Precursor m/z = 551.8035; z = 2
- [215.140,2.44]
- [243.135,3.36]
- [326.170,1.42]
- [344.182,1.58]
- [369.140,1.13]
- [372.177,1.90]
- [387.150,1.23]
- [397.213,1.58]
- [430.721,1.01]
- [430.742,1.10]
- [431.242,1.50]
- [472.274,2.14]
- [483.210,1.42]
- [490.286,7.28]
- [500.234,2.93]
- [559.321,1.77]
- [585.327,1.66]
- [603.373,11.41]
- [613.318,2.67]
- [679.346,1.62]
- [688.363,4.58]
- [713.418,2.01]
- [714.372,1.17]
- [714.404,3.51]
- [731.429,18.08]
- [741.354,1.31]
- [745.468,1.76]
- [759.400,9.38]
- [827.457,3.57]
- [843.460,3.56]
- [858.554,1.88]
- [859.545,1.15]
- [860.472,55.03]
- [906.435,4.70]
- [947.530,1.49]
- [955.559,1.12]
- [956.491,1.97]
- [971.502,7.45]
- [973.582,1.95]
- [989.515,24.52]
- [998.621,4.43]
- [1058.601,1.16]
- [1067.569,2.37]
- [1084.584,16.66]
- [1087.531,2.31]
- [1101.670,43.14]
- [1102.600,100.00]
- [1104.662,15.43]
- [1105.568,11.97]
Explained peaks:
* 490.286 = y3
* 603.373 = y4
* 731.429 = y5
* 860.472 = y6
* 430.742 = y6²⁺
* 989.515 = y7
* 243.135 = b2
* 372.177 = b3
* 500.234 = b4
* 613.318 = b5
* 827.457 = b6
* 956.491 = b7
* 472.274 = y3-H2O
* 713.418 = y5-H2O
* 714.404 = y5-NH3
* 971.502 = y7-H2O
* 483.210 = b4-NH3
* 215.140 = a2
* 344.182 = a3
* 585.327 = a5
* 1102.600 = precursor
* 369.140 = EEQ-H2O internal
* 387.150 = EEQ internal
Rank 1: LEEQLK[hydroxyisobutyryl]EK
Reliability: favoured
Alternatives: LEEQLKEK[hydroxyisobutyryl] (outside chance)
Same sequence; the site is what is uncertain.

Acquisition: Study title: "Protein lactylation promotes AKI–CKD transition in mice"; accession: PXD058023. Sample: Mus musculus. Conditions of this sample: material: kidney. The peptides result from digestion with trypsin. The mass spectrometer used for acquisition was timsTOF Pro. Processing: isotope clusters collapsed and converted to charge 1; other peaks left as measured.